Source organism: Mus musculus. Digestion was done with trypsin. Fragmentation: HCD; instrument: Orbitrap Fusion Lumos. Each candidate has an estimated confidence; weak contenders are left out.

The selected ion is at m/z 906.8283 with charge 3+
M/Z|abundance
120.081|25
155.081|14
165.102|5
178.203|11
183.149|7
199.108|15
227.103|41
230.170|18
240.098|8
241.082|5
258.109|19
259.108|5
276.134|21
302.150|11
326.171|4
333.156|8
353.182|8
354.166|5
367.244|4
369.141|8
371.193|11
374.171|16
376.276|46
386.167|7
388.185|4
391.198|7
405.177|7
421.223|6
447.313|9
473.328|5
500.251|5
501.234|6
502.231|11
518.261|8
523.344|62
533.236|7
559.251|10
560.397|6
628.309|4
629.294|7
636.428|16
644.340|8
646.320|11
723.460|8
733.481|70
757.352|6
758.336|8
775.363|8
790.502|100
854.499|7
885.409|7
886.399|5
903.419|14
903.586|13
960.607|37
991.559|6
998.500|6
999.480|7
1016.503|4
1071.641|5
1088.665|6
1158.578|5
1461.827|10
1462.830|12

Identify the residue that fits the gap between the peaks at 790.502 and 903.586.
gap=113.084; residue=leucine or isoleucine (L/I); residue mass=113.084

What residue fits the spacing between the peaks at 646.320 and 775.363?
Gap: 129.043 | Match: glutamate (E) | Residue mass: 129.043

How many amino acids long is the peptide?
It has 22 residues.

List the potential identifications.
QEIFQEQLAAVPEFQGLGPLFK[TMT6plex]
Posterior probability: 99%

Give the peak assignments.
{"y1": 376.276, "y2": 523.344, "y3": 636.428, "y4": 733.481, "y4 2+": 367.244, "y5": 790.502, "y6": 903.586, "y7": 960.607, "y8": 1088.665, "y11": 1461.827, "b2": 258.109, "b3": 371.193, "b4": 518.261, "b5": 646.320, "b6": 775.363, "b7": 903.419, "b8": 1016.503, "b10": 1158.578, "y8-NH3": 1071.641, "b2-H2O": 240.098, "b2-NH3": 241.082, "b3-H2O": 353.182, "b3-NH3": 354.166, "b4-H2O": 500.251, "b4-NH3": 501.234, "b5-H2O": 628.309, "b5-NH3": 629.294, "b6-H2O": 757.352, "b6-NH3": 758.336, "b7-H2O": 885.409, "b7-NH3": 886.399, "b8-H2O": 998.500, "b8-NH3": 999.480, "GP internal": 155.081, "PE-CO internal": 199.108, "PE internal": 227.103, "FQ internal": 276.134, "VPE internal": 326.171, "FQG internal": 333.156, "PEF internal": 374.171, "QEQ internal": 386.167, "FQE internal": 405.177, "PEFQ internal": 502.231, "FQEQ internal": 533.236, "PEFQG internal": 559.251, "immonium F": 120.081, "intact tag": 230.170, "y11 13C": 1462.830}

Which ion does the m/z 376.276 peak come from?
The signal at m/z 376.276 corresponds to y1, namely the last residue (K), charge 1+.

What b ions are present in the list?
b2, b3, b4, b5, b6, b7, b8 and b10.

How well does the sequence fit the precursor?
m/z calculated: 906.8283. Resulting error: 0.0 ppm.